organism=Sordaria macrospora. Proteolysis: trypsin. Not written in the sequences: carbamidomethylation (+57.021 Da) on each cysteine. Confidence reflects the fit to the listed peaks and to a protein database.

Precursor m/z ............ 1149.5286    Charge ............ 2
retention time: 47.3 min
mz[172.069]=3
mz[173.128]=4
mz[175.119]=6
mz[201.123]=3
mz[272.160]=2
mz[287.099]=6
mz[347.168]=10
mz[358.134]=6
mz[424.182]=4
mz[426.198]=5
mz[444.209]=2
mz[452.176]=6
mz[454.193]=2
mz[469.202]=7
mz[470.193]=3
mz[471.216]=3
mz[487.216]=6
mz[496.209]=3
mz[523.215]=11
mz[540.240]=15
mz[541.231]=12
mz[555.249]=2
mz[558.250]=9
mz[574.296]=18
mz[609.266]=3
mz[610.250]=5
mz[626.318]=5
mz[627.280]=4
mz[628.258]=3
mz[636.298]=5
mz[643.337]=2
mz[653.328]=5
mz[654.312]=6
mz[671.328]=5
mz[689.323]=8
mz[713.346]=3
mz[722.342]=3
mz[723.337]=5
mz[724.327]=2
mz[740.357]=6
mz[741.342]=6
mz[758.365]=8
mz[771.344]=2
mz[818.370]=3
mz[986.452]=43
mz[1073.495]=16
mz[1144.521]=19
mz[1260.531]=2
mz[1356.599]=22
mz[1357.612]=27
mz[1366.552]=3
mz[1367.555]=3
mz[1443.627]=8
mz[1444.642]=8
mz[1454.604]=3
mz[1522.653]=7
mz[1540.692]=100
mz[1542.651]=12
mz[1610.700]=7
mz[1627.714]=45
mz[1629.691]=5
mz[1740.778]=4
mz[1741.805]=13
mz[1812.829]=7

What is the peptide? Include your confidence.
SLNGDALSPSPDASPAEDNIGDR
Estimated probability: 0.99
Lower-ranked matches: none close

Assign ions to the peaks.
173.13,a(2)
175.12,y(1)
201.12,b(2)
272.16,internal ALS
287.10,internal NGD
347.17,y(3)
358.13,internal NGDA
469.20,b(5)-H2O
470.19,b(5)-NH3
487.22,b(5)
540.24,b(6)-H2O
541.23,b(6)-NH3
558.25,b(6)
574.30,y(5)
643.34,a(7)
653.33,b(7)-H2O
654.31,b(7)-NH3
671.33,b(7)
689.32,y(6)
740.36,b(8)-H2O
741.34,b(8)-NH3
758.37,b(8)
818.37,y(7)
986.45,y(9)
1073.50,y(10)
1144.52,y(11)
1356.60,y(13)
1357.61,y(13) isotope
1443.63,y(14)
1444.64,y(14) isotope
1522.65,y(15)-H2O
1540.69,y(15)
1610.70,y(16)-NH3
1627.71,y(16)
1740.78,y(17)

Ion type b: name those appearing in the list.
b2, b5, b6, b7 and b8.